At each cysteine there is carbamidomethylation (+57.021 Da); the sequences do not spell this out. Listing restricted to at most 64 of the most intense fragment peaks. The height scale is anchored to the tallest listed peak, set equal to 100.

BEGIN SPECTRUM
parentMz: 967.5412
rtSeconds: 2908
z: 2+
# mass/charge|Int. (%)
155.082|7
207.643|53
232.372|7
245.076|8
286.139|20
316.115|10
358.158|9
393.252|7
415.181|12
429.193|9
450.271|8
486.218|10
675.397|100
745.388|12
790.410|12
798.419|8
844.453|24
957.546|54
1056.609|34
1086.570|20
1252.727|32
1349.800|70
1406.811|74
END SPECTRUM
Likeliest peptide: VADELGPPVVLVNNAGITR, probability 99%
Modifications: none; Elemental formula: C85H144N24O27; Theoretical neutral mass: 1933.0633 Da; Matched intensity: 79%; Taxon: Amycolatopsis mediterranei; Order taken from the database: V1-D3, P8-V9, N13-R19
Fragment assignments:
155.082  GP internal
245.076  DE internal
286.139  b_3
316.115  ADE internal
358.158  DEL internal
415.181  b_4
429.193  ADEL internal
675.397  y_13++
745.388  y_7
844.453  y_8
957.546  y_9
1056.609  y_10
1252.727  y_12
1349.800  y_13
1406.811  y_14

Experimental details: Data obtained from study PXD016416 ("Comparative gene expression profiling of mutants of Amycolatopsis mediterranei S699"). Organism: Amycolatopsis mediterranei S699. Enzymatic digestion was performed using trypsin. Spectra were acquired on Q Exactive.